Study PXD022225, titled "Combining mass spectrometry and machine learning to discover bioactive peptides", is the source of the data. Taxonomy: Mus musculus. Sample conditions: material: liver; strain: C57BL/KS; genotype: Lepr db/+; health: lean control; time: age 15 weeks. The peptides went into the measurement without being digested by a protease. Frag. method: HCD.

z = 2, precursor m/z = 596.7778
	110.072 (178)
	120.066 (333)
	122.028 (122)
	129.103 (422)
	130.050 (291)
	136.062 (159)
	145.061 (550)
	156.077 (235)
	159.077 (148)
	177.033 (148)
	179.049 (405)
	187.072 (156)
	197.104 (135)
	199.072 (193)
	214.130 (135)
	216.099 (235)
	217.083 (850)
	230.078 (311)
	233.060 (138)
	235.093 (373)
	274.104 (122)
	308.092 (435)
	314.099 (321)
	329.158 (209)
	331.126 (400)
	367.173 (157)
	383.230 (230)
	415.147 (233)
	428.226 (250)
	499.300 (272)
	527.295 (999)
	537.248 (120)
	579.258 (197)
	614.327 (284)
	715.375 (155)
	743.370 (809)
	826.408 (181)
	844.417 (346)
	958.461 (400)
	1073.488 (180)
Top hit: DGRVVSETNDT
Certainty: 99%
PTMs: none; Precursor error: +3.6 ppm; Share of listed intensity explained: 63%; Bonds covered: 8 of 10; Protein match: Keratin, type I cytoskeletal 18 (Krt18, P05784); Organism: Mus musculus; Measured neutral mass: 1191.541 Da; Order not fixed by the main ion series: D1-R3
Peaks accounted for: 120.066 (y1), 145.061 (a2), 214.130 (int. GR), 216.099 (int. TN), 217.083 (y2-H2O), 230.078 (int. ND), 235.093 (y2), 329.158 (b3), 331.126 (y3-H2O), 428.226 (b4), 499.300 (a5), 527.295 (b5), 537.248 (b10++), 614.327 (b6), 715.375 (a7), 743.370 (b7), 826.408 (b8-H2O), 844.417 (b8), 958.461 (b9), 1073.488 (b10)